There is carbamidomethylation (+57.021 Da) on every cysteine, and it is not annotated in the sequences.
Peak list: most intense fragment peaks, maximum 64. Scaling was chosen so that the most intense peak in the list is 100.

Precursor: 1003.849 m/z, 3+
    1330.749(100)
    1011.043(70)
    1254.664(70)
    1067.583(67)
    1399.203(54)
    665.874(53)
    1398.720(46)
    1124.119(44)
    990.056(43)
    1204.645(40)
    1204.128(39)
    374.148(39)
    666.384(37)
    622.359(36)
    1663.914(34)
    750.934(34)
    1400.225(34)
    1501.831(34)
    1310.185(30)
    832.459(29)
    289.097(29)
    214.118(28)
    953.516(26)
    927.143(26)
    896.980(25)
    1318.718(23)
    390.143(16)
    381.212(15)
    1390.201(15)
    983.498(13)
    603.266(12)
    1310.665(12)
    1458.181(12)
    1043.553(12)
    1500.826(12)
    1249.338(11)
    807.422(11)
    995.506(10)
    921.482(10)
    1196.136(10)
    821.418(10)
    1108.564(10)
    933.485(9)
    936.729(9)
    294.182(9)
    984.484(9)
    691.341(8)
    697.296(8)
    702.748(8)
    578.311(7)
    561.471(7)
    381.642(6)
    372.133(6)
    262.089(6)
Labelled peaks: 214.118 (b2), 289.097 (CQ internal), 294.182 (y2), 372.133 (CQT-H2O internal), 374.148 (b3), 381.212 (y3), 390.143 (CQT internal), 603.266 (b5), 622.359 (y6), 665.874 (y12++), 750.934 (y14++), 832.459 (y15++), 896.980 (y16++), 953.516 (y17++), 1011.043 (y18++), 1067.583 (y19++), 1124.119 (y20++), 1204.128 (y21++), 1254.664 (y22++), 1310.185 (y23-NH3++), 1318.718 (y23++), 1330.749 (y12), 1390.201 (y24-NH3++), 1398.720 (y24++), 1500.826 (y14), 1663.914 (y15)
Best hit: NVCQTCLLDLEYGLPIQVRDAGLSFK, 99%
Modifications: only the fixed ones
Elemental formula: C132H213N35O41S2
Monoisotopic mass: 3008.5100 Da
Bonds covered: 15 of 25
Protein: Pre-mRNA-splicing factor RBM22 (RBM22, Q9NW64)
Location: 79-104
Organism: Homo sapiens

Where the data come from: Species: Homo sapiens. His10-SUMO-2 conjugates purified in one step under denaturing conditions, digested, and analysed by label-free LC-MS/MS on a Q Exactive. Conditions of this sample: strain: U2OS; treatment: hydroxyurea; time: 24 h; extract: His10-SUMO-2 conjugate purification (denaturing). Protease: trypsin. Fragmentation was done with HCD.